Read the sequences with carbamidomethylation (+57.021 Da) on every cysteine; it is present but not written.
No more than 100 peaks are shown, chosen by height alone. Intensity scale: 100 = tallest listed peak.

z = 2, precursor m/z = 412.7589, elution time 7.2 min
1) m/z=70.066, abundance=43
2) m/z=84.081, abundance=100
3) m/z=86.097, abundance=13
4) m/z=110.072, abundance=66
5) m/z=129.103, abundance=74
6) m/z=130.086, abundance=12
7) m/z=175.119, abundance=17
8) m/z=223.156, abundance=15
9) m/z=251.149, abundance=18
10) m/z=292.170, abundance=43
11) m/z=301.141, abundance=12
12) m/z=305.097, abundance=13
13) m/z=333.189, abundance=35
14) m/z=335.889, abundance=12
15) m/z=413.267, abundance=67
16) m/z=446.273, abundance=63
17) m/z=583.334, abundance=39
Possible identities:
1. KIHLASR 95%
Calculated monoisotopic mass: 823.5028 Da
Share of listed intensity explained: 64%
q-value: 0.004
Precursor neutral mass: 823.503 Da
Residues whose order the peaks leave open: K1-I2, A5-S6
Marked peaks: 84.081: Imm-K-NH3; 86.097: Imm-L/I; 110.072: Imm-H; 175.119: y1; 223.156: int(IH-CO); 251.149: int(IH); 292.170: y5++; 333.189: y3; 446.273: y4; 583.334: y5

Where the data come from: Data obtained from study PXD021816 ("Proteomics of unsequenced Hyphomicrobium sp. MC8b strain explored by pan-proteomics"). Organism: Hyphomicrobium sp. MC8b. Sample details: strain: MC8b; material: cells; medium: mineral minimal medium; time: exponential phase; genome: PRJEB40967. Protease: trypsin. Instrument used: Q Exactive HF.